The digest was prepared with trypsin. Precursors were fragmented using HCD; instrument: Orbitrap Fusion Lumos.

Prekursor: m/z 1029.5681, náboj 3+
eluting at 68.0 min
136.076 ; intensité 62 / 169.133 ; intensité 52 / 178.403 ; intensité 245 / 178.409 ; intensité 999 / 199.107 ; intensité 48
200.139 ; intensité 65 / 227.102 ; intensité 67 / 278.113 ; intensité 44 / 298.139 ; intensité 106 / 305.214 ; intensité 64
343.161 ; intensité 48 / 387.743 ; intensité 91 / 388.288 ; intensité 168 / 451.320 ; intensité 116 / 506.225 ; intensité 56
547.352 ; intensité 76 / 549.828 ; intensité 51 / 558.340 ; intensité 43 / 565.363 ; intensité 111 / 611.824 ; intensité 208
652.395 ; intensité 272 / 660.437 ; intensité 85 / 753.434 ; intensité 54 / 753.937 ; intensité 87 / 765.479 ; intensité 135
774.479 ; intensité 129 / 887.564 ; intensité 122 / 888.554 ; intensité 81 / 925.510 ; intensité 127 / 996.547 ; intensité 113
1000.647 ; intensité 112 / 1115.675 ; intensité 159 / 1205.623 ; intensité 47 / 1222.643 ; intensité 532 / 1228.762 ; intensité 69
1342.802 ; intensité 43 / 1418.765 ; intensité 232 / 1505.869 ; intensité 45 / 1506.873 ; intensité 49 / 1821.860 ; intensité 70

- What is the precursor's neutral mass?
  3085.682 Da = 3 × (m/z − 1.00728).

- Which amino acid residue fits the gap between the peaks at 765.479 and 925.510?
  With a residue mass of 160.031, cysteine (C) with carbamidomethylation matches the gap of 160.031.

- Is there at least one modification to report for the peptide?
  Yes, this peptide has a TMTpro tag on K4, carbamidomethylation on C17 and a TMTpro tag on K21.

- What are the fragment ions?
  y1 +K[TMTpro] = 451.32 | y2 +N = 565.36 | y3 +S = 652.40 | y4 +L = 765.48 | y5 +C[Carbamidomethyl] = 925.51 | y6 +A = 996.55 | y8 +PE = 1222.64 | y8(2+) = 611.82 | y10 +PV = 1418.77 | b4 = 774.48 | b4(2+) = 387.74 | b5 +I = 887.56 | b6 +I = 1000.65 | b7 +D = 1115.68 | b7(2+) = 558.34 | b8 +I = 1228.76 | b9 +N = 1342.80 | b10 +Y = 1505.87 | b10(2+) = 753.43 | y2-H2O = 547.35 | y8-NH3 = 1205.62 | b7-NH3(2+) = 549.83 | a2 = 200.14 | internal PE-CO = 199.11 | internal PE = 227.10 | internal NY = 278.11 | internal PEA = 298.14 | internal DIN = 343.16 | internal DINY = 506.23 | internal LNK[TMTpro] = 660.44 | imm Y = 136.08 | whole tag = 305.21 | b10(2+) iso1 = 753.94 | b10 iso1 = 1506.87

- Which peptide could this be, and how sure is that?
  NLNK[TMTpro]IIDINYYPVPEAC[Carbamidomethyl]LSNK[TMTpro] (0.99)

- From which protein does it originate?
  Ribonucleoside-diphosphate reductase large subunit (RRM1, P23921), residues 476 to 496.

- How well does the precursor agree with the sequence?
  +1.9 ppm, based on a calculated m/z of 1029.5662.

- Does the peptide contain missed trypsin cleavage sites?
  The peptide has 1, after K4.